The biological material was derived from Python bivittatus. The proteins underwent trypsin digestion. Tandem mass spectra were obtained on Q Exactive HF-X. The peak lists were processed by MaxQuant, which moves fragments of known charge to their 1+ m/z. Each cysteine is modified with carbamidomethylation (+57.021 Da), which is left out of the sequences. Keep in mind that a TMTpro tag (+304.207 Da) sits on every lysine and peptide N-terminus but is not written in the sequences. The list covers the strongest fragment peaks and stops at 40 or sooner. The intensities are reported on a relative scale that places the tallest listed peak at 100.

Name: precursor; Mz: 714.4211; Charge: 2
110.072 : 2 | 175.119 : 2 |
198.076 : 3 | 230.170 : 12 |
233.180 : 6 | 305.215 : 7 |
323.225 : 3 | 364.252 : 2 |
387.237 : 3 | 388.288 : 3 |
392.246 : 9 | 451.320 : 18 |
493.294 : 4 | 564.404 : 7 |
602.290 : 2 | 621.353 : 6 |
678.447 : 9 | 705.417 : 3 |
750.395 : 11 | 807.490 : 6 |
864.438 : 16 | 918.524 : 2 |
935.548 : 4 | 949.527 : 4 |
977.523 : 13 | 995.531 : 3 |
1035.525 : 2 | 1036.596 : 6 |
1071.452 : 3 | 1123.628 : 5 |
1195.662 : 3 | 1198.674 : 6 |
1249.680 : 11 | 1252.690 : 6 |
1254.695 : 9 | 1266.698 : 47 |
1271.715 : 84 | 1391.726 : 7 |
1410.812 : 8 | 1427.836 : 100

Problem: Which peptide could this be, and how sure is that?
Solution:
1) STQENLK - 99%

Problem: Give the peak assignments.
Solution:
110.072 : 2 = ? | 175.119 : 2 = ? |
198.076 : 3 = ? | 230.170 : 12 = ? |
233.180 : 6 = ? | 305.215 : 7 = cleaved tag |
323.225 : 3 = ? | 364.252 : 2 = a1 |
387.237 : 3 = ? | 388.288 : 3 = ? |
392.246 : 9 = b1 | 451.320 : 18 = y1 |
493.294 : 4 = b2 | 564.404 : 7 = y2 |
602.290 : 2 = ? | 621.353 : 6 = b3 |
678.447 : 9 = y3 | 705.417 : 3 = p-H2O++ |
750.395 : 11 = b4 | 807.490 : 6 = y4 |
864.438 : 16 = b5 | 918.524 : 2 = y5-NH3 |
935.548 : 4 = y5 | 949.527 : 4 = a6 |
977.523 : 13 = b6 | 995.531 : 3 = ? |
1035.525 : 2 = ? | 1036.596 : 6 = y6 |
1071.452 : 3 = ? | 1123.628 : 5 = ? |
1195.662 : 3 = ? | 1198.674 : 6 = ? |
1249.680 : 11 = ? | 1252.690 : 6 = ? |
1254.695 : 9 = ? | 1266.698 : 47 = ? |
1271.715 : 84 = ? | 1391.726 : 7 = ? |
1410.812 : 8 = ? | 1427.836 : 100 = p

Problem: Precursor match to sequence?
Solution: The error is 0.0 ppm, given a calculated m/z of 714.4211.

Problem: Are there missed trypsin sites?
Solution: None were missed.

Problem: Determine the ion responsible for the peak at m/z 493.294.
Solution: For m/z 493.294, the assignment is b2: the first 2 residues (ST), charge 1+.